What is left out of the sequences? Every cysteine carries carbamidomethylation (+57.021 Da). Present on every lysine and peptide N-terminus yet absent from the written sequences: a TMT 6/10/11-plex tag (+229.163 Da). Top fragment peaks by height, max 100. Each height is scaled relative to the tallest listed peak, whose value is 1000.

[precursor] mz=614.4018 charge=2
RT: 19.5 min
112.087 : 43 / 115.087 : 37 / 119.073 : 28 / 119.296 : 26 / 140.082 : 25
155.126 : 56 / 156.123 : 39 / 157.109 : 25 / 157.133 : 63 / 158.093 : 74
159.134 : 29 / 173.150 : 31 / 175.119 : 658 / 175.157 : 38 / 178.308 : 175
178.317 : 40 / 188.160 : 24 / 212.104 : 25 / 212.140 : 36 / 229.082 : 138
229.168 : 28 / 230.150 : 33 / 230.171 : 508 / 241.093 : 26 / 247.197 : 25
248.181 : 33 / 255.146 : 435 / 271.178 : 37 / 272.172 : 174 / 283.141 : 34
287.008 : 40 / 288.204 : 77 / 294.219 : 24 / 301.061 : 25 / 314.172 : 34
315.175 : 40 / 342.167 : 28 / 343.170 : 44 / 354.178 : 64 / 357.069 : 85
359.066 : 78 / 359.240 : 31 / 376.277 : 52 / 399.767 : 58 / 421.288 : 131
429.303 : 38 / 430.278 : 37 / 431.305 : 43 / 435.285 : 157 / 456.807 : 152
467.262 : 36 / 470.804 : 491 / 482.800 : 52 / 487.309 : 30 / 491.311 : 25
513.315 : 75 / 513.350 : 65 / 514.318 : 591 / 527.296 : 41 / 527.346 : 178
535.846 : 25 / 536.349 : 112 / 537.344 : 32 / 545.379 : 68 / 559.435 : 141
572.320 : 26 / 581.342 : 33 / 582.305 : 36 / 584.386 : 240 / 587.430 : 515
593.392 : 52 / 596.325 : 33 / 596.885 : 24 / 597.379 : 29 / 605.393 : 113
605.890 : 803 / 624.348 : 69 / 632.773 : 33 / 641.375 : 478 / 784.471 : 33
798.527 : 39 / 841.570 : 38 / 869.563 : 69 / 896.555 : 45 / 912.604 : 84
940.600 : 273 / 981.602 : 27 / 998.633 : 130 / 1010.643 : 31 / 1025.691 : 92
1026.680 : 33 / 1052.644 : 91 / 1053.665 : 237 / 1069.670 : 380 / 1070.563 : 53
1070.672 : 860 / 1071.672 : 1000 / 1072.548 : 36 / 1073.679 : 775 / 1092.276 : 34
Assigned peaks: 175.12 [y1]; 288.20 [y2]; 359.24 [y3]; 430.28 [y4]; 641.38 [y6]; 587.43 [b1]; 798.53 [b3]; 869.56 [b4]; 435.29 [b4^2+]; 940.60 [b5]; 470.80 [b5^2+]; 527.35 [b6^2+]; 157.11 [y1-18]; 158.09 [y1-17]; 271.18 [y2-17]; 527.30 [y5-17]; 624.35 [y6-17]; 559.44 [a1]; 841.57 [a4]; 912.60 [a5]; 605.39 [parent-18^2+]; 605.89 [parent-17^2+]; 283.14 [internal PNA]; 354.18 [internal PNAA]; 467.26 [internal PNAAI]; 112.09 [imm(R-17)]; 230.17 [whole tag]
Potential peptides:
* KPNAAIR [probable]
Modifications: only the fixed ones
Calculated mass: 1226.7865 Da
Explained intensity: 39%
Bond coverage: 5 of 6
Residues whose order the peaks leave open: P2-N3

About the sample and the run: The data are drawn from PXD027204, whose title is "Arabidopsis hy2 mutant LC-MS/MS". Sample origin: Arabidopsis thaliana. Sample details: strain: Col-4; material: seedlings; genotype: wild type; medium: half-strength Murashige and Skoog, 1% sucrose, agar; fraction: 5. The peptides result from digestion with trypsin. Data were collected with HCD fragmentation on Orbitrap Fusion Lumos.